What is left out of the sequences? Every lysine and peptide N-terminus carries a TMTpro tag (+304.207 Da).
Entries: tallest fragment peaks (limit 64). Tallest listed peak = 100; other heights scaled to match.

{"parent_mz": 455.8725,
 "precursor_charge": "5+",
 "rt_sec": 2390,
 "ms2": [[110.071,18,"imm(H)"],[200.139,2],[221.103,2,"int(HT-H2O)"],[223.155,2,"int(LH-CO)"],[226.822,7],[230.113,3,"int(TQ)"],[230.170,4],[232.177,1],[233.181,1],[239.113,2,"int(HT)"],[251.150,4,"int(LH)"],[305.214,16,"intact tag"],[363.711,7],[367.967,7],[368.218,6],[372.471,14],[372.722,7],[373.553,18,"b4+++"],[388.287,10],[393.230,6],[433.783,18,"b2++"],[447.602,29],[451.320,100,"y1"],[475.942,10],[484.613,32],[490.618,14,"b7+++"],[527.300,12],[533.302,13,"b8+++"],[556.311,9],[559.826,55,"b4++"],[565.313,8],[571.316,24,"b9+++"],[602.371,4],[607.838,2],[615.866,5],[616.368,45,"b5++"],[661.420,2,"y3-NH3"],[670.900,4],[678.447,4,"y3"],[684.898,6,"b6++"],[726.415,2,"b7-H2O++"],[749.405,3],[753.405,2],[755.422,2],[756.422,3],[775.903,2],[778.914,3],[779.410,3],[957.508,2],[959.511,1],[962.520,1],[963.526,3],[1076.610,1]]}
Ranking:
#1 EKHDLHTQNIK: 99%
Theoretical neutral mass: 2274.3266 Da
Precursor mass error: -0.2 ppm
Share of listed intensity explained: 62%
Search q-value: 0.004
Stretches of unproven order: E1-K2, H3-D4

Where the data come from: Source organism: Bdellovibrio bacteriovorus HD100. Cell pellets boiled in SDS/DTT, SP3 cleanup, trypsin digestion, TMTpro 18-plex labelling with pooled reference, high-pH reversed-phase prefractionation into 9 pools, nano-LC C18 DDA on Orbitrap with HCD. The digesting enzyme was trypsin. Spectrometer: Orbitrap Fusion Lumos.